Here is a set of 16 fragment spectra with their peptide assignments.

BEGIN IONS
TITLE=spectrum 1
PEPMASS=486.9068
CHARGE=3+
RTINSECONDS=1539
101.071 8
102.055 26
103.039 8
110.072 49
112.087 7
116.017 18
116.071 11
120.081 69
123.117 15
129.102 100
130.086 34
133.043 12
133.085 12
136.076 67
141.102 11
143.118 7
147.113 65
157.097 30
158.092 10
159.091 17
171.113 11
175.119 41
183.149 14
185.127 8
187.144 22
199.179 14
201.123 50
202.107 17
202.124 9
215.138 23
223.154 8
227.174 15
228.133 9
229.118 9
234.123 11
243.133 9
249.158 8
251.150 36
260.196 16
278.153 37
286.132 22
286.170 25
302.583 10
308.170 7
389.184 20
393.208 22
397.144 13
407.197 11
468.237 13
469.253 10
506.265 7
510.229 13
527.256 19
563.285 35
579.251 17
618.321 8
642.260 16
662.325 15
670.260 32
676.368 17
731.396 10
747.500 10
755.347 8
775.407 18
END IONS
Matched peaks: 147.113 [y1], 278.153 [y2], 407.197 [y3], 506.265 [y4], 563.285 [y5], 676.368 [y6], 251.150 [b2], 308.170 [b3], 510.229 [b5], 670.260 [b6], 129.102 [y1-H2O], 130.086 [y1-NH3], 389.184 [y3-H2O], 223.154 [a2], 397.144 [HGSD internal], 102.055 [Imm-E], 110.072 [Imm-H], 133.043 [Imm-C(cam)]
Matches:
1) LHGSDC[Carbamidomethyl]ILGVEMK (0.99)
Chemical formula: C61H103N17O20S2; Calculated monoisotopic mass: 1457.7007 Da; Share of listed intensity explained: 40%; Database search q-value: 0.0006; Protein match: carbamoyl-phosphate synthase (ammonia) (PF3D7_1308200, Q8IEN3); Stretches of unproven order: L1-H2, S4-D5

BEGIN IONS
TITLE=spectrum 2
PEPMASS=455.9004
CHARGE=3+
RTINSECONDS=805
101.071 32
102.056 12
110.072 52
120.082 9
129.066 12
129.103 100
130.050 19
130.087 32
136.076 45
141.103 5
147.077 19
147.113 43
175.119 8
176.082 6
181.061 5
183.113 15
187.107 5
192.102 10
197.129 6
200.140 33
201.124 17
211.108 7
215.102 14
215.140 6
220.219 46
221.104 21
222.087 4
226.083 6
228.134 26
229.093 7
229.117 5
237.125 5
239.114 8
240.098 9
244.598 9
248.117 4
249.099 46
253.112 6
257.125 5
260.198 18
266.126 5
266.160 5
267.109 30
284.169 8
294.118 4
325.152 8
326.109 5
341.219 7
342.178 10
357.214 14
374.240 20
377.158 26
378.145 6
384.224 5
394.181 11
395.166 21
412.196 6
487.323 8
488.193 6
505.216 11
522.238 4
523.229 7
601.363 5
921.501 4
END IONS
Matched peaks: 147.113 [y1], 260.198 [y2], 374.240 [y3], 487.323 [y4], 601.363 [y5], 267.109 [b2], 395.166 [b3], 523.229 [b4], 129.103 [y1-H2O], 130.087 [y1-NH3], 357.214 [y3-NH3], 249.099 [b2-H2O], 377.158 [b3-H2O], 378.145 [b3-NH3], 505.216 [b4-H2O], 253.112 [b4-H2O++], 102.056 [a1], 239.114 [a2], 341.219 [INI internal], 342.178 [NNI internal], 394.181 [HQQ internal], 522.238 [HQQQ internal], 101.071 [Imm-Q], 110.072 [Imm-H]
Matches:
1) EHQQQNNINIK (0.99)
Chemical formula: C56H92N20O20; Calculated monoisotopic mass: 1364.6797 Da; Share of listed intensity explained: 54%; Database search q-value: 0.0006; Protein match: Uncharacterized protein (PF3D7_1014900, Q8IJP6); Stretches of unproven order: E1-H2, Q5-N6

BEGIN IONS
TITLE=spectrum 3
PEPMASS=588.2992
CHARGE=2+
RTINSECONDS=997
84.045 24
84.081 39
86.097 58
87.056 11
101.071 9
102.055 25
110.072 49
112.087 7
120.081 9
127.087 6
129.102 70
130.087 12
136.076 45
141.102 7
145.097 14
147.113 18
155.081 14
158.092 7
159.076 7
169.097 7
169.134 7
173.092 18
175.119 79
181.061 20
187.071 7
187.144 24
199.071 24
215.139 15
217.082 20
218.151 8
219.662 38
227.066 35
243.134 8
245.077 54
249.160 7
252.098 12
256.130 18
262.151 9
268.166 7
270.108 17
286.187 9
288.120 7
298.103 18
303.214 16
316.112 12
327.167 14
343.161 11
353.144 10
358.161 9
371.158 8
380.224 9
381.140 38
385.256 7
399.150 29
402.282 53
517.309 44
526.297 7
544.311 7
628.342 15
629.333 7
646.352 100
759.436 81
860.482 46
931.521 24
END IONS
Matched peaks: 175.119 [y1], 303.214 [y2], 402.282 [y3], 517.309 [y4], 646.352 [y5], 759.436 [y6], 380.224 [y6++], 860.482 [y7], 931.521 [y8], 245.077 [b2], 316.112 [b3], 158.092 [y1-NH3], 286.187 [y2-NH3], 385.256 [y3-NH3], 628.342 [y5-H2O], 227.066 [b2-H2O], 298.103 [b3-H2O], 399.150 [b4-H2O], 102.055 [a1], 217.082 [a2], 288.120 [a3], 145.097 [AT-CO internal], 155.081 [AT-H2O internal], 159.076 [DA-CO internal], 173.092 [AT internal], 187.071 [DA internal], 187.144 [TL-CO internal], 215.139 [TL internal], 243.134 [LE internal], 358.161 [LED internal], 84.045 [Imm-E-H2O], 84.081 [Imm-K-NH3], 86.097 [Imm-L/I], 112.087 [Imm-R-NH3]
Matches:
1) EDATLEDVKR (0.99)
Chemical formula: C48H82N14O20; Calculated monoisotopic mass: 1174.5830 Da; Share of listed intensity explained: 65%; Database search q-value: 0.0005; Protein match: Multidrug resistance protein 1 (PF3D7_0523000, Q7K6A5); Stretches of unproven order: E1-D2

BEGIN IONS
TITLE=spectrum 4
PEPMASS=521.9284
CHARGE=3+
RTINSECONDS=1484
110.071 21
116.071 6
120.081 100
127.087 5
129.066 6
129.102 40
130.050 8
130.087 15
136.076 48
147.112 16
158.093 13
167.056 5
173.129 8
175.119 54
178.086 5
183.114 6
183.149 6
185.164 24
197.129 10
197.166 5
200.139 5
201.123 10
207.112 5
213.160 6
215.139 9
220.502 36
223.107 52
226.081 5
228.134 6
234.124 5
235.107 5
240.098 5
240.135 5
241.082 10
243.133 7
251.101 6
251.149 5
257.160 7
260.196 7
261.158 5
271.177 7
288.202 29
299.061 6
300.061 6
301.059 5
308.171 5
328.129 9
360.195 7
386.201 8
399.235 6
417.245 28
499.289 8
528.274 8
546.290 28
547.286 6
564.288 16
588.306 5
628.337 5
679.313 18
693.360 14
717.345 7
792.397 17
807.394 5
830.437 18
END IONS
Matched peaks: 175.119 [y1], 288.202 [y2], 417.245 [y3], 546.290 [y4], 693.360 [y5], 807.394 [y6], 257.160 [b2], 386.201 [b3], 499.289 [b4], 628.337 [b5], 158.093 [y1-NH3], 271.177 [y2-NH3], 399.235 [y3-H2O], 528.274 [y4-H2O], 240.135 [b2-NH3], 120.081 [b2-H2O++]
Matches:
1) KQELEENFEELR (0.99)
Chemical formula: C67H106N18O25; Calculated monoisotopic mass: 1562.7577 Da; Share of listed intensity explained: 37%; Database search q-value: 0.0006; Protein match: threonine--tRNA ligase (PF3D7_1126000, Q8IIA4); Stretches of unproven order: K1-Q2

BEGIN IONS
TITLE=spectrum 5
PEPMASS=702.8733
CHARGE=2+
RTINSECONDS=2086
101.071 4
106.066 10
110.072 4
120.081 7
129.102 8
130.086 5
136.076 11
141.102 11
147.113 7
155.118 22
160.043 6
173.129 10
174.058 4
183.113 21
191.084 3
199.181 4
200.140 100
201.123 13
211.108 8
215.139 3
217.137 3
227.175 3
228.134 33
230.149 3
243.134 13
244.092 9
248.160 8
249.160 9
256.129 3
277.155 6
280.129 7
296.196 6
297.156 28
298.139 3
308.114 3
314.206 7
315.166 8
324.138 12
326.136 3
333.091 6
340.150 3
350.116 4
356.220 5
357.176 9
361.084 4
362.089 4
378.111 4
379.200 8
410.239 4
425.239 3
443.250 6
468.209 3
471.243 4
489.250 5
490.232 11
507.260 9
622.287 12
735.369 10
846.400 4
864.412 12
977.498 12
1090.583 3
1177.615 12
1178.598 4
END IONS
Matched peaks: 147.113 [y1], 248.160 [y2], 379.200 [y3], 507.260 [y4], 622.287 [y5], 735.369 [y6], 864.412 [y7], 977.498 [y8], 489.250 [y8++], 1090.583 [y9], 1177.615 [y10], 228.134 [b2], 315.166 [b3], 129.102 [y1-H2O], 130.086 [y1-NH3], 230.149 [y2-H2O], 490.232 [y4-NH3], 846.400 [y7-H2O], 211.108 [b2-NH3], 297.156 [b3-H2O], 298.139 [b3-NH3], 410.239 [b4-H2O], 200.140 [a2], 173.129 [IS-CO internal], 183.113 [IS-H2O internal], 199.181 [LL-CO internal], 201.123 [IS internal], 215.139 [LE-CO internal], 227.175 [LL internal], 243.134 [LE internal], 244.092 [DQ internal], 296.196 [ISL-H2O internal], 314.206 [ISL internal], 356.220 [LLE internal], 357.176 [LDQ internal], 443.250 [SLLE internal], 471.243 [LELD internal], 101.071 [Imm-Q]
Matches:
1) NISLLELDQMTK (0.99)
Chemical formula: C60H105N15O21S; Calculated monoisotopic mass: 1403.7330 Da; Share of listed intensity explained: 73%; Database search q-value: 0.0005; Protein match: Erythrocyte membrane-associated antigen (PF3D7_0703500, Q8IC35); Stretches of unproven order: N1-I2

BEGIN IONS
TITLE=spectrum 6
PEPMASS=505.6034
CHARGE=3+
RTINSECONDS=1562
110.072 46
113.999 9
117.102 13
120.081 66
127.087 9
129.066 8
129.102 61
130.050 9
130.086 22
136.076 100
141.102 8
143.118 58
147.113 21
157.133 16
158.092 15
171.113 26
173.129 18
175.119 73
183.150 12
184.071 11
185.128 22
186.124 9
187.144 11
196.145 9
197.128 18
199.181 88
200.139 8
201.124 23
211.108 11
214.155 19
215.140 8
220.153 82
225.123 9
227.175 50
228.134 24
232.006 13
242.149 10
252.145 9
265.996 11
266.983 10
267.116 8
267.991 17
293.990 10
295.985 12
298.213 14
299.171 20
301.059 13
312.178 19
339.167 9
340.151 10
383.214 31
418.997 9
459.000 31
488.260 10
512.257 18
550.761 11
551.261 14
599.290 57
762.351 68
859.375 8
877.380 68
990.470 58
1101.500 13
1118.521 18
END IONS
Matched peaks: 175.119 [y1], 312.178 [y2], 383.214 [y3], 512.257 [y4], 599.290 [y5], 762.351 [y6], 877.380 [y7], 990.470 [y8], 1118.521 [y9], 227.175 [b2], 298.213 [b3], 158.092 [y1-NH3], 859.375 [y7-H2O], 1101.500 [y9-NH3], 550.761 [y9-H2O++], 199.181 [a2], 143.118 [AV-CO internal], 157.133 [LA-CO internal], 171.113 [AV internal], 185.128 [LA internal], 200.139 [VQ-CO internal], 214.155 [QL-CO internal], 228.134 [VQ internal], 242.149 [QL internal], 299.171 [AVQ internal], 110.072 [Imm-H], 136.076 [Imm-Y], 551.261 [y9-H2O++ isotope]
Matches:
1) ILAVQLDYSEAHR (0.99)
Chemical formula: C67H107N19O21; Calculated monoisotopic mass: 1513.7889 Da; Share of listed intensity explained: 61%; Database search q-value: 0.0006; Protein match: 26S proteasome regulatory subunit RPN3, putative (PF3D7_1338100, A0A5K1K9F3); Stretches of unproven order: none

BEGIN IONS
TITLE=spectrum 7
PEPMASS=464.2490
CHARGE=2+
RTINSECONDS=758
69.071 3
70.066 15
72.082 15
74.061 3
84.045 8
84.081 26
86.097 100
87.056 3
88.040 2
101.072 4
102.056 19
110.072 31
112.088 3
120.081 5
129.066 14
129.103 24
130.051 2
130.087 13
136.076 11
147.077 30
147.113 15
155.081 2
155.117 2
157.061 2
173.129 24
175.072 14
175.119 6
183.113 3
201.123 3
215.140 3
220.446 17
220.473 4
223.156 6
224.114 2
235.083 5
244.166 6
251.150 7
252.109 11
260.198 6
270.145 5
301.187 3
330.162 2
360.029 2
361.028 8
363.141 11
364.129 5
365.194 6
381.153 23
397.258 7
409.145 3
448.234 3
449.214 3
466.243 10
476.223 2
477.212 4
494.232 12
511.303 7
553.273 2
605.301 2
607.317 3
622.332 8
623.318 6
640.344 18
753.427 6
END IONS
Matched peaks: 147.113 [y1], 260.198 [y2], 397.258 [y3], 511.303 [y4], 640.344 [y5], 753.427 [y6], 175.072 [b2], 129.103 [y1-H2O], 130.087 [y1-NH3], 622.332 [y5-H2O], 623.318 [y5-NH3], 157.061 [b2-H2O], 270.145 [b3-H2O], 147.077 [a2], 173.129 [SI-CO internal], 183.113 [SI-H2O internal], 201.123 [SI internal], 223.156 [HI-CO internal], 224.114 [NH-CO internal], 251.150 [HI internal], 252.109 [NH internal], 363.141 [ENH-H2O internal], 365.194 [NHI internal], 381.153 [ENH internal], 84.045 [Imm-E-H2O], 84.081 [Imm-K-NH3], 86.097 [Imm-L/I], 87.056 [Imm-N], 102.056 [Imm-E], 110.072 [Imm-H]
Matches:
1) SSIENHIK (0.99)
Chemical formula: C39H66N12O14; Calculated monoisotopic mass: 926.4821 Da; Share of listed intensity explained: 71%; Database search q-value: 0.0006; Protein match: ATP-dependent RNA helicase DHR1, putative (PF3D7_1302700, Q8IET8); Stretches of unproven order: none

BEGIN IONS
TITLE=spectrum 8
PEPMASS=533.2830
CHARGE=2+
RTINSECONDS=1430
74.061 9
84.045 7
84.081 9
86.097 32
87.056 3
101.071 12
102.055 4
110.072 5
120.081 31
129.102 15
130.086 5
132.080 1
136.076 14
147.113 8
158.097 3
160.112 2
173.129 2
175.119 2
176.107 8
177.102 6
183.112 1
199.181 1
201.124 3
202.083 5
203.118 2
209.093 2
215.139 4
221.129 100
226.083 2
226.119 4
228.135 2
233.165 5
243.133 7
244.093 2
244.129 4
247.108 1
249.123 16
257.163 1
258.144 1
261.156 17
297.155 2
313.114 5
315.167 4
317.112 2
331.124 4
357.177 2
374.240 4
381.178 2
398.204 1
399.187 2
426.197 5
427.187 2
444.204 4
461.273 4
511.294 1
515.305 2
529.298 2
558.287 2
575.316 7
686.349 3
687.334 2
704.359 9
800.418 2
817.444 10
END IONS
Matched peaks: 147.113 [y1], 261.156 [y2], 374.240 [y3], 461.273 [y4], 575.316 [y5], 704.359 [y6], 817.444 [y7], 249.123 [b2], 129.102 [y1-H2O], 130.086 [y1-NH3], 244.129 [y2-NH3], 558.287 [y5-NH3], 686.349 [y6-H2O], 687.334 [y6-NH3], 800.418 [y7-NH3], 74.061 [a1], 221.129 [a2], 173.129 [SL-CO internal], 183.112 [SL-H2O internal], 201.124 [SL internal], 202.083 [NS internal], 215.139 [LE-CO internal], 226.083 [EN-H2O internal], 228.135 [LN internal], 243.133 [LE internal], 244.093 [EN internal], 297.155 [NSL-H2O internal], 313.114 [ENS-H2O internal], 315.167 [NSL internal], 331.124 [ENS internal], 357.177 [LEN internal], 84.045 [Imm-E-H2O], 84.081 [Imm-K-NH3], 86.097 [Imm-L/I], 87.056 [Imm-N], 102.055 [Imm-E], 120.081 [Imm-F]
Matches:
1) TFLENSLNK (0.99)
Chemical formula: C47H76N12O16; Calculated monoisotopic mass: 1064.5502 Da; Share of listed intensity explained: 78%; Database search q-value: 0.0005; Protein match: Rhoptry neck protein 3 (PF3D7_1252100, Q8I4R5); Stretches of unproven order: T1-F2

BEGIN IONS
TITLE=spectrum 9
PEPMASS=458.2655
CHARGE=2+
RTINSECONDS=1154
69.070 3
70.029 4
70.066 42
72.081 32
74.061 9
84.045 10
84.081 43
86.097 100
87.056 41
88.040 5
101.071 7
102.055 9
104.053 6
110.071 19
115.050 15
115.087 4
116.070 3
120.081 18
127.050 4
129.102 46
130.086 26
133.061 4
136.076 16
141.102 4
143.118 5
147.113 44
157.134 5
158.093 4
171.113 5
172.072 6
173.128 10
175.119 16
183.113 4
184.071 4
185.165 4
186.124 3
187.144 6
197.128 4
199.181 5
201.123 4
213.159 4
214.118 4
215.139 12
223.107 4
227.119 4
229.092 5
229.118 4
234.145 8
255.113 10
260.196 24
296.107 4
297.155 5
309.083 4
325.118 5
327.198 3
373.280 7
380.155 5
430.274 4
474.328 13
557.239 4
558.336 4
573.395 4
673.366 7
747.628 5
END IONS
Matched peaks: 147.113 [y1], 260.196 [y2], 373.280 [y3], 474.328 [y4], 573.395 [y5], 115.050 [b2], 229.092 [b3], 129.102 [y1-H2O], 130.086 [y1-NH3], 87.056 [a2], 172.072 [GN internal], 173.128 [VT-CO internal], 183.113 [VT-H2O internal], 186.124 [NV-CO internal], 187.144 [TL-CO internal], 197.128 [TL-H2O internal], 201.123 [VT internal], 214.118 [NV internal], 215.139 [TL internal], 72.081 [Imm-V], 74.061 [Imm-T], 84.081 [Imm-K-NH3], 86.097 [Imm-L/I]
Matches:
1) GGNNVTLLK (0.99)
Chemical formula: C39H70N12O13; Calculated monoisotopic mass: 914.5185 Da; Share of listed intensity explained: 62%; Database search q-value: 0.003; Protein match: NOT family protein, putative (PF3D7_1417200, Q8ILS4); Stretches of unproven order: none

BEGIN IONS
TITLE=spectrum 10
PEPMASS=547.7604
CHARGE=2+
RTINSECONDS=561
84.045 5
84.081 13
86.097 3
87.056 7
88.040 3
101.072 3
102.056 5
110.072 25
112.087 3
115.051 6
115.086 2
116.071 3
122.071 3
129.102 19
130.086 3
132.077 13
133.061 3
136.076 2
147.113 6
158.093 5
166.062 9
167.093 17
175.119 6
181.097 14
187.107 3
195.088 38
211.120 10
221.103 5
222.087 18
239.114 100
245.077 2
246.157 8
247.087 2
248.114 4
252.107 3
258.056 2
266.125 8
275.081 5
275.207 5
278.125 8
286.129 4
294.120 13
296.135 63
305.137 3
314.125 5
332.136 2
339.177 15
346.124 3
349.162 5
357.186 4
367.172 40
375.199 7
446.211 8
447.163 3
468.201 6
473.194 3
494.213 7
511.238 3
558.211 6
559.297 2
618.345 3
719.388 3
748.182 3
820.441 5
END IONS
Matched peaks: 147.113 [y1], 275.207 [y2], 618.345 [y5], 719.388 [y6], 820.441 [y7], 275.081 [b2], 129.102 [y1-H2O], 130.086 [y1-NH3], 258.056 [b2-NH3], 87.056 [a1], 247.087 [a2], 84.045 [Imm-E-H2O], 84.081 [Imm-K-NH3], 88.040 [Imm-D], 102.056 [Imm-E]
Matches:
1) NC[Carbamidomethyl]TTDEVKK (0.90)
Chemical formula: C43H75N13O18S; Calculated monoisotopic mass: 1093.5074 Da; Share of listed intensity explained: 14%; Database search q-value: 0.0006; Protein match: HSP40, subfamily A (PF3D7_1437900, Q8IL88); Stretches of unproven order: N1-C2, D5-V7

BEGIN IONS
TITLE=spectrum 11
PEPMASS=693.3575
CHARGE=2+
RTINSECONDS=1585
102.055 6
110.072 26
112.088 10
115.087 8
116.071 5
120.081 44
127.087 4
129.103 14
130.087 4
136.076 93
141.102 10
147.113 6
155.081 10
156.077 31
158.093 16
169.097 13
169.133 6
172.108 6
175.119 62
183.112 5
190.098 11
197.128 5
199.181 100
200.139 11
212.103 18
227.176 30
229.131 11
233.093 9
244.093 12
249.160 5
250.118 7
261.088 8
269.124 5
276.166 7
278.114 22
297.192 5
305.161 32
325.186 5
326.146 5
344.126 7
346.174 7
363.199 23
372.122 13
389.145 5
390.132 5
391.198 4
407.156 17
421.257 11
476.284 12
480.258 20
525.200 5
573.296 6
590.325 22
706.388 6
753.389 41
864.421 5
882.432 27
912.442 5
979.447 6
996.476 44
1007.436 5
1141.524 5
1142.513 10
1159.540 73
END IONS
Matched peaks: 175.119 [y1], 276.166 [y2], 363.199 [y3], 476.284 [y4], 590.325 [y5], 753.389 [y6], 882.432 [y7], 996.476 [y8], 1159.540 [y9], 227.176 [b2], 158.093 [y1-NH3], 346.174 [y3-NH3], 573.296 [y5-NH3], 864.421 [y7-H2O], 979.447 [y8-NH3], 1141.524 [y9-H2O], 1142.513 [y9-NH3], 199.181 [a2], 244.093 [NE internal], 250.118 [YN-CO internal], 278.114 [YN internal], 389.145 [YNE-H2O internal], 391.198 [IYN internal], 407.156 [YNE internal], 102.055 [Imm-E], 112.088 [Imm-R-NH3], 136.076 [Imm-Y]
Matches:
1) LIYNEYNISTR (0.99)
Chemical formula: C62H96N16O20; Calculated monoisotopic mass: 1384.6987 Da; Share of listed intensity explained: 63%; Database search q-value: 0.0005; Protein match: Exosome complex exonuclease RRP44 (PF3D7_1359300, Q8IDB6); Stretches of unproven order: none

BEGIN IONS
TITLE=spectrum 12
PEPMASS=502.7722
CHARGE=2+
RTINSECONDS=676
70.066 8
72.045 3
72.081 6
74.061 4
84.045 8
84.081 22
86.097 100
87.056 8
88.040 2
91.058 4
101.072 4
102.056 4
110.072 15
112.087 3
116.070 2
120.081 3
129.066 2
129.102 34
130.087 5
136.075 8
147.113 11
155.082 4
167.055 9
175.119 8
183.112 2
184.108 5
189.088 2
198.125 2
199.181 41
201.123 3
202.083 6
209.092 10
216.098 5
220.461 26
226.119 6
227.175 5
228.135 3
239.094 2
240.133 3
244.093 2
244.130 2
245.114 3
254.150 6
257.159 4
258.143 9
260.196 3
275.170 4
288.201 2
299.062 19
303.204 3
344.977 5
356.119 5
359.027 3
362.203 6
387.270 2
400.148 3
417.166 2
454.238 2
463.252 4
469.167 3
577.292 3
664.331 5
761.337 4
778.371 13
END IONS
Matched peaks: 147.113 [y1], 275.170 [y2], 362.203 [y3], 463.252 [y4], 577.292 [y5], 664.331 [y6], 778.371 [y7], 227.175 [b2], 129.102 [y1-H2O], 130.087 [y1-NH3], 257.159 [y2-H2O], 258.143 [y2-NH3], 761.337 [y7-NH3], 199.181 [a2], 189.088 [TS internal], 202.083 [NS internal], 216.098 [NT internal], 228.135 [IN internal], 74.061 [Imm-T], 84.045 [Imm-Q-NH3], 84.081 [Imm-K-NH3], 86.097 [Imm-L/I], 87.056 [Imm-N], 101.072 [Imm-Q]
Matches:
1) LINSNTSQK (0.99)
Chemical formula: C41H73N13O16; Calculated monoisotopic mass: 1003.5298 Da; Share of listed intensity explained: 60%; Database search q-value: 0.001; Protein match: CCR4-NOT transcription complex subunit 1, putative (PF3D7_1103800, Q8IIW4); Stretches of unproven order: none

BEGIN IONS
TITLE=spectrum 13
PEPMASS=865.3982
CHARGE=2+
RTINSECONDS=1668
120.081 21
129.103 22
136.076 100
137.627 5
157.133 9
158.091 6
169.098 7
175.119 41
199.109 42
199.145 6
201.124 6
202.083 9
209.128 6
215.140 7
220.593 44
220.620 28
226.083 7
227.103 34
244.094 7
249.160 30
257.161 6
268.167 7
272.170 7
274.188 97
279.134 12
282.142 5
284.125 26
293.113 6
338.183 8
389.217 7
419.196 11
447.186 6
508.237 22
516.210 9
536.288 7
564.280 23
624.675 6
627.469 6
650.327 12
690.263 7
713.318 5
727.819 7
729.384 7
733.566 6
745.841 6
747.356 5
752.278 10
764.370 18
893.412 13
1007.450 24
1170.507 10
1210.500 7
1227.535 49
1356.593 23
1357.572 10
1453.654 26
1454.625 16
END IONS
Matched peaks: 175.119 [y1], 274.188 [y2], 389.217 [y3], 536.288 [y4], 650.327 [y5], 764.370 [y6], 893.412 [y7], 1007.450 [y8], 1170.507 [y9], 1227.535 [y10], 1356.593 [y11], 1453.654 [y12], 158.091 [y1-NH3], 257.161 [y2-NH3], 747.356 [y6-NH3], 1210.500 [y10-NH3], 249.160 [a2], 199.109 [PE-CO internal], 226.083 [NE-H2O internal], 227.103 [PE internal], 244.094 [NE internal], 284.125 [PEG internal], 447.186 [YPEG internal], 120.081 [Imm-F], 136.076 [Imm-Y]
Matches:
1) LYPEGYNENNFDVR (0.99)
Chemical formula: C77H108N20O26; Calculated monoisotopic mass: 1728.7744 Da; Share of listed intensity explained: 64%; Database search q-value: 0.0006; Protein match: Uncharacterized protein (PF3D7_0706500, C0H4L6); Stretches of unproven order: L1-Y2

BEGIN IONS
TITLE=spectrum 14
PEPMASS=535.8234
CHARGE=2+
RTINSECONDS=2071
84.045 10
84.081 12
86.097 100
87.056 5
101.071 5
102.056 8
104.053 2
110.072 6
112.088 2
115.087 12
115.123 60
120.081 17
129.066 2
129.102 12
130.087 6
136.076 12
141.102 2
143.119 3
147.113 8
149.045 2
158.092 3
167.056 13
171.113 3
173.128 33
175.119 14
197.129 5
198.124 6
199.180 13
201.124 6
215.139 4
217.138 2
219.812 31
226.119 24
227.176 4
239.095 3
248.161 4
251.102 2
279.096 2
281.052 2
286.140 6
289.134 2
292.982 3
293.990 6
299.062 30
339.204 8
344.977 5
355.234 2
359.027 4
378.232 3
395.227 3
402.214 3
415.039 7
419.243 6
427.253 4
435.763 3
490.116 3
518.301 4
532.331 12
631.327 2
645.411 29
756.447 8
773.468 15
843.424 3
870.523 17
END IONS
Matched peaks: 175.119 [y1], 419.243 [y3], 532.331 [y4], 645.411 [y5], 773.468 [y6], 870.523 [y7], 435.763 [y7++], 201.124 [b2], 158.092 [y1-NH3], 289.134 [y2-NH3], 402.214 [y3-NH3], 756.447 [y6-NH3], 427.253 [y7-NH3++], 173.128 [a2], 339.204 [LPQ internal], 355.234 [QLI internal], 84.045 [Imm-Q-NH3], 86.097 [Imm-L/I], 101.071 [Imm-Q], 104.053 [Imm-M], 112.088 [Imm-R-NH3]
Matches:
1) SLPQLILMR (0.99)
Chemical formula: C48H87N13O12S; Calculated monoisotopic mass: 1069.6318 Da; Share of listed intensity explained: 44%; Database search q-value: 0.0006; Protein match: DnaJ homolog subfamily C member 16 (PF3D7_1108700, Q8IIR6); Stretches of unproven order: S1-L2, L7-M8

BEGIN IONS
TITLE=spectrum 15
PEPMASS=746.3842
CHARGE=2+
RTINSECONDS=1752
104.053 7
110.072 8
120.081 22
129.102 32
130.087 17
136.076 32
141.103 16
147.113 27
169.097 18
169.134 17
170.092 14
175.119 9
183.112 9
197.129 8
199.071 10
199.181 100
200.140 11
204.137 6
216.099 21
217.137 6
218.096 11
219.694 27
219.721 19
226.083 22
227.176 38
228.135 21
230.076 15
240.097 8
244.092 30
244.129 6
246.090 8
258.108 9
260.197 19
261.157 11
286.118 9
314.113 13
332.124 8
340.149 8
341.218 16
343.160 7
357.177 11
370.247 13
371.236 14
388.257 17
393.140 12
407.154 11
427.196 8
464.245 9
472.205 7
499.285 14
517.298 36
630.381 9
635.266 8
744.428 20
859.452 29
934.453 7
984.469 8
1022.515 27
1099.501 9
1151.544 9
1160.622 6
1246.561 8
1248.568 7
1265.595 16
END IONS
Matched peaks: 147.113 [y1], 260.197 [y2], 388.257 [y3], 517.298 [y4], 630.381 [y5], 744.428 [y6], 859.452 [y7], 1022.515 [y8], 1265.595 [y10], 227.176 [b2], 341.218 [b3], 129.102 [y1-H2O], 130.087 [y1-NH3], 370.247 [y3-H2O], 499.285 [y4-H2O], 1248.568 [y10-NH3], 199.181 [a2], 200.140 [LN-CO internal], 216.099 [NE-CO internal], 226.083 [NE-H2O internal], 228.135 [LN internal], 230.076 [DN internal], 240.097 [EQ-H2O internal], 244.092 [NE internal], 258.108 [EQ internal], 343.160 [DNI internal], 357.177 [LNE internal], 393.140 [YDN internal], 407.154 [NEY internal], 472.205 [DNIE internal], 136.076 [Imm-Y]
Matches:
1) LLNEYDNIEQLK (0.90)
Chemical formula: C66H106N16O23; Calculated monoisotopic mass: 1490.7617 Da; Share of listed intensity explained: 65%; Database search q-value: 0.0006; Stretches of unproven order: none

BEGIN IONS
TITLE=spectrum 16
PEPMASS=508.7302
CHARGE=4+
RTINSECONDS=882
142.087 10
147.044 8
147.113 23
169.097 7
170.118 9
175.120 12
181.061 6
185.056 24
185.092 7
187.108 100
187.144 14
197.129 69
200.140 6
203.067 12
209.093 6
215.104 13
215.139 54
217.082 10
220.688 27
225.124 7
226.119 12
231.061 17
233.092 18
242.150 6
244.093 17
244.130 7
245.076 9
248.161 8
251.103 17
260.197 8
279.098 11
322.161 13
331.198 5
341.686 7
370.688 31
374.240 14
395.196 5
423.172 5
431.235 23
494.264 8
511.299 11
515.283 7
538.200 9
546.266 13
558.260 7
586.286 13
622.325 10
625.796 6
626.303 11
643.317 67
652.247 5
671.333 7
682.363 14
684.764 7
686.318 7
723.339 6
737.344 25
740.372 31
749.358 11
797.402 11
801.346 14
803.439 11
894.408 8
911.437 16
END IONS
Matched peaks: 147.113 [y1], 260.197 [y2], 374.240 [y3], 511.299 [y4], 682.363 [y6], 341.686 [y6++], 911.437 [y8], 894.408 [y8-NH3], 625.796 [y11-NH3++], 225.124 [b2-H2O], 215.139 [a2]
Matches:
1) EIYDDENNKNDGNHNIK (0.90)
Chemical formula: C83H126N26O34; Calculated monoisotopic mass: 2030.8930 Da; Share of listed intensity explained: 17%; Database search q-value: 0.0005; Protein match: acetate--CoA ligase (PF3D7_0627800, C6KTB4); Stretches of unproven order: E1-K9, N10-D11, G12-N13

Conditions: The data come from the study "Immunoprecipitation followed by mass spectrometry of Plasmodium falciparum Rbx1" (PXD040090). organism=Plasmodium falciparum 3D7. Interaction partners of the Plasmodium falciparum RING-box protein Rbx1 were identified by Myc-Trap immunoprecipitation from parasites episomally expressing myc-tagged PfRbx1. Wild type D10 parasites processed the same way served as the control, with three experiments each. Conditions of this sample: genotype: episomal PfRbx1-myc expression; treatment: Myc-Trap immunoprecipitation; extract: anti-Myc immunoprecipitate eluate. The sample was digested using trypsin. Fragment spectra were generated by HCD and measured on Q Exactive HF.